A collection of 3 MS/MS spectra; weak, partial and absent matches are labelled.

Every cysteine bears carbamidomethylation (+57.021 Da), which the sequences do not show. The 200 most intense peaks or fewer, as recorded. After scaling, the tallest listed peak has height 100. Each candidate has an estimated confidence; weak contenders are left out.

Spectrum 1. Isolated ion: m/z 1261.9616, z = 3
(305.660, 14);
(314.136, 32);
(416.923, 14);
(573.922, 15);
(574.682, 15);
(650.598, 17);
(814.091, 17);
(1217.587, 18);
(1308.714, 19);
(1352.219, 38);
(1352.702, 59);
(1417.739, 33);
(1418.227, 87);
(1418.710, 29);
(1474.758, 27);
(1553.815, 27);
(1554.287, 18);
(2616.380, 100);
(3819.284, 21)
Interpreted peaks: 314.136 int. PES, 1308.714 y23^2, 1352.219 y24^2, 1417.739 y25^2, 2616.380 y23
Peptide: YAPESMGTIMSPAQIDYFGNVFVRVPNMPSIVPR, probability 0.60
Neutral mass: 3782.863 Da

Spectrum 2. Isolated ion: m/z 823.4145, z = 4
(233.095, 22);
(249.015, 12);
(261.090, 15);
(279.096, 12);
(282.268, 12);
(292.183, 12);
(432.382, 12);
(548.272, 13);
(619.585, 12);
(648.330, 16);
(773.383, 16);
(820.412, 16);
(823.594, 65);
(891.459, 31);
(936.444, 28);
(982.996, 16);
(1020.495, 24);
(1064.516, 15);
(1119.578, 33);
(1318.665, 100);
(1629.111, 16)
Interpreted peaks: 233.095 a2, 261.090 b2, 279.096 int. YD, 773.383 b7, 820.412 y7, 891.459 y8, 936.444 b8, 982.996 y18^2, 1020.495 y9, 1064.516 b9, 1119.578 y10, 1318.665 y12
Peptide: MEGVKEVYQVYGVYDIVAQVEADAMEKVK, probability 0.90
Modifications: none
Elemental formula: C147H232N34O47S2
Calculated mass: 3289.6251 Da
Neutral mass: 3289.629 Da

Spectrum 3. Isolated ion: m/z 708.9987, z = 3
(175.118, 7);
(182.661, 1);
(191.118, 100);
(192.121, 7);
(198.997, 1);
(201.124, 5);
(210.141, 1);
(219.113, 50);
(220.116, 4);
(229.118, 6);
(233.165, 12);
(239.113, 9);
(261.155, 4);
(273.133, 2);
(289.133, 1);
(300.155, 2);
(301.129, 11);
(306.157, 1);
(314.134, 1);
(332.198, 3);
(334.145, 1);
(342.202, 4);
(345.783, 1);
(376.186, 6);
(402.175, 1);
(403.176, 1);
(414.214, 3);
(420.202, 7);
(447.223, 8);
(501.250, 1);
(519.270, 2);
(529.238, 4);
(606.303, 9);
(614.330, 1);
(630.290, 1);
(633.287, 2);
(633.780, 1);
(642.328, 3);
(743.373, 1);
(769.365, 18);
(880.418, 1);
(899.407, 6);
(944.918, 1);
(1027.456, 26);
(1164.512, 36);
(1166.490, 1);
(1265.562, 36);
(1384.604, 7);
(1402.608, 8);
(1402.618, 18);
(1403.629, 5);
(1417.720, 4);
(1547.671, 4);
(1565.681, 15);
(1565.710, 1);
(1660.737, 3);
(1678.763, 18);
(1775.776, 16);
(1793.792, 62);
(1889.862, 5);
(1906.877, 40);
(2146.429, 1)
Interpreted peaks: 175.118 y1, 191.118 a2, 192.121 a2 M+1, 201.124 int. LD-CO, 219.113 b2, 220.116 b2 M+1, 229.118 int. LD, 239.113 int. HT, 273.133 int. YH-CO, 289.133 y2-NH3, 301.129 int. YH, 306.157 y2, 332.198 b3, 342.202 int. LDI, 376.186 y6-H2O^2, 402.175 int. YHT, 403.176 y3-NH3, 414.214 int. IYH, 420.202 y3, 447.223 b4, 519.270 y4, 529.238 int. DIYH, 606.303 y5, 633.287 y10^2, 769.365 y6, 1027.456 y8, 1164.512 y9, 1265.562 y10, 1384.604 y11-H2O, 1402.618 y11, 1403.629 y11 M+1, 1547.671 y12-H2O, 1565.681 y12, 1678.763 y13, 1775.776 y14-H2O, 1793.792 y14, 1889.862 y15-NH3, 1906.877 y15
Peptide: AFLDIYHTHEEYSVNMR, probability 0.99
Modifications: none
Elemental formula: C95H137N25O29S
Calculated mass: 2123.9735 Da
Neutral mass: 2123.974 Da

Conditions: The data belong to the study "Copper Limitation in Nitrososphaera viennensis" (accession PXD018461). Sample: Nitrososphaera viennensis EN76. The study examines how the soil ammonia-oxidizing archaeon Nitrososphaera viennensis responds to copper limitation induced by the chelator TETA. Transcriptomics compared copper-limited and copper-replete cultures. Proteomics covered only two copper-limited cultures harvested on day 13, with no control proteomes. The protein sample was treated with trypsin for digestion. Analysis was carried out on Q Exactive Plus. The peak lists were processed by MaxQuant, which moves fragments of known charge to their 1+ m/z.